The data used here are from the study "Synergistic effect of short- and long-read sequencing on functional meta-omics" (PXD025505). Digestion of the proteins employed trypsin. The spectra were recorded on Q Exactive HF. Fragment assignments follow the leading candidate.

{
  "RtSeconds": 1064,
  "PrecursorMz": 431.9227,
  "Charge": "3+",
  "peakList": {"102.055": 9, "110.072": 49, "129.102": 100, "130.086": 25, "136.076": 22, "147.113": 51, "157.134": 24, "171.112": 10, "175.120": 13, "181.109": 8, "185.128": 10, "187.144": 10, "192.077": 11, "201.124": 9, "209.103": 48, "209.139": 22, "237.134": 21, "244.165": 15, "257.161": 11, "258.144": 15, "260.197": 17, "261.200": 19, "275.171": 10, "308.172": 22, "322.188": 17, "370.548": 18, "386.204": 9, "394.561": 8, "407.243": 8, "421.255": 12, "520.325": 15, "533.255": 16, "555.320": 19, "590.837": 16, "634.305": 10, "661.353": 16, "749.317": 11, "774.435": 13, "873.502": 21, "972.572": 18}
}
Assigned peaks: 147.113 [y(1)+ +K] | 275.171 [y(2)+ +Q] | 533.255 [y(4)+ +EE] | 661.353 [y(5)+ +K] | 774.435 [y(6)+ +L] | 873.502 [y(7)+ +V] | 972.572 [y(8)+ +V] | 555.320 [y(9)++ +H] | 370.548 [y(9)+++] | 590.837 [y(10)++ +A] | 185.128 [b(2)+ +IA] | 322.188 [b(3)+ +H] | 421.255 [b(4)+ +V] | 520.325 [b(5)+ +V] | 129.102 [y(1)-H2O+] | 130.086 [y(1)-NH3+] | 257.161 [y(2)-H2O+] | 258.144 [y(2)-NH3+] | 386.204 [y(3)-H2O+] | 157.134 [a(2)+] | 181.109 [internal AH-CO] | 209.103 [internal AH] | 209.139 [internal HV-CO] | 237.134 [internal HV] | 308.172 [internal AHV] | 407.243 [internal AHVV] | 102.055 [immonium E] | 110.072 [immonium H]
Top candidate: IAHVVLKEEQK
Probability correct: 0.99
Formula: C58H100N16O17
Calculated monoisotopic mass: 1292.7452 Da
Error: +0.8 ppm
Matched intensity: 80%
Backbone bonds with an ion: 9 of 10
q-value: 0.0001
Residues the ladder does not order: none